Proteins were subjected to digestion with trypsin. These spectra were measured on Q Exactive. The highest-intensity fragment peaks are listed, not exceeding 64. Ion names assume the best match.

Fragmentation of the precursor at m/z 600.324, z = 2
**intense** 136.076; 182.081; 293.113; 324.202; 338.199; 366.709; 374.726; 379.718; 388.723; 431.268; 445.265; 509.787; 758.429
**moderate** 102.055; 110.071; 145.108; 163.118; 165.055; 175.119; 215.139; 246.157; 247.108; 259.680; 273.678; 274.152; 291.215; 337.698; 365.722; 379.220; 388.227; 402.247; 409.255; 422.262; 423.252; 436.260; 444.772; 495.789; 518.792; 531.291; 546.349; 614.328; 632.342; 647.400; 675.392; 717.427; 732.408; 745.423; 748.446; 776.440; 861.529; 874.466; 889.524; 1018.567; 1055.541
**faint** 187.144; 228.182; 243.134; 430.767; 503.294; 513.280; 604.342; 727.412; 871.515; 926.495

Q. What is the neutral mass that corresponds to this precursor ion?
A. The calculation (m/z − 1.00728) × 2 returns 1198.633 Da.

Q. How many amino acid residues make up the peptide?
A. A total of 7 residues.

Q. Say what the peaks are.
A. 182.08 [y1 +Y], 926.50 [y6], 274.15 [b1 +(+144.10)-E], 546.35 [b2 +K(+144.10)], 675.39 [b3 +E], 776.44 [b4 +T], 388.72 [b4^2], 889.52 [b5 +L], 445.27 [b5^2], 1018.57 [b6 +E], 509.79 [b6^2], 293.11 [y2-H2O], 758.43 [b4-H2O], 379.72 [b4-H2O^2], 871.52 [b5-H2O], 436.26 [b5-H2O^2], 246.16 [a1], 647.40 [a3], 748.45 [a4], 861.53 [a5], 187.14 [internal TL-CO], 215.14 [internal TL], 243.13 [internal LE], 402.25 [internal K(+144.10)E], 503.29 [internal K(+144.10)ET], 102.06 [immonium E], 136.08 [immonium Y], 145.11 [intact tag]

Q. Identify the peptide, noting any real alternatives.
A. (+144.10)-EK(+144.10)ETLEY
Certainty: confident

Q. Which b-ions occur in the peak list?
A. b1, b2, b3, b4, b5 and b6.

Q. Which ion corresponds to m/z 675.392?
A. The signal at m/z 675.392 is annotated b3: the first 3 residues (EKE), charge 1+.

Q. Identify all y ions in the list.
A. y1 and y6.

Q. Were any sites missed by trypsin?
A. missed=1; after K2.